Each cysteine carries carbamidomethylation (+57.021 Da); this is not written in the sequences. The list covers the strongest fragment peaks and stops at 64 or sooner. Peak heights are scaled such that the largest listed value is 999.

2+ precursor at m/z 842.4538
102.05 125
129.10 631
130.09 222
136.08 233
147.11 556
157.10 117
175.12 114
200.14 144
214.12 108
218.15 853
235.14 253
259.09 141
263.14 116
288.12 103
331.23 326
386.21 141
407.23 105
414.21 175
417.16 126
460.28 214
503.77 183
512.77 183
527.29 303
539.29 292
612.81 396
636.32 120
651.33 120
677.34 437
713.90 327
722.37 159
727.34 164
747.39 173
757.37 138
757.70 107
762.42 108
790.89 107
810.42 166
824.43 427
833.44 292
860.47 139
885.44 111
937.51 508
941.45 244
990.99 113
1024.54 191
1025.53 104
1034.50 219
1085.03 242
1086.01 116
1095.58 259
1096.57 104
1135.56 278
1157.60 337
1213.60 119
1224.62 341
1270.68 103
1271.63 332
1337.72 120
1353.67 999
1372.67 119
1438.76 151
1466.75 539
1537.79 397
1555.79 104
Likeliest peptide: AADRIPAEISAEEIAK
Confidence: 90%
Theoretical neutral mass: 1682.8839 Da; Precursor mass error: +5.4 ppm; Share of listed intensity explained: 70%; Protein: Ribonuclease R (rnr, A0A415NB75); Location: 243-258; Stretches of unproven order: A1-D3, P6-E8
Assignments:
147.11 → y1+
218.15 → y2+
331.23 → y3+
460.28 → y4+
747.39 → y7+
860.47 → y8+
1157.60 → y11+
1270.68 → y12+
713.90 → y13++
414.21 → b4+
527.29 → b5+
824.43 → b8+
937.51 → b9+
1024.54 → b10+
512.77 → b10++
1095.58 → b11+
1224.62 → b12+
612.81 → b12++
1353.67 → b13+
677.34 → b13++
1466.75 → b14+
1537.79 → b15+
129.10 → y1-H2O+
130.09 → y1-NH3+
200.14 → y2-H2O+
503.77 → b10-H2O++
539.29 → b11-H2O++
386.21 → a4+
1438.76 → a14+
833.44 → parent-H2O++
259.09 → int(EE)
288.12 → int(SAE)
417.16 → int(SAEE)
102.05 → E immonium

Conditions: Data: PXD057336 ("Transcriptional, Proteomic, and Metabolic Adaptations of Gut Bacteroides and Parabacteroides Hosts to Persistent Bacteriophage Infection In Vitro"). Proteins were subjected to digestion with trypsin. Tandem mass spectra were obtained on Orbitrap Exploris 480 by means of HCD fragmentation.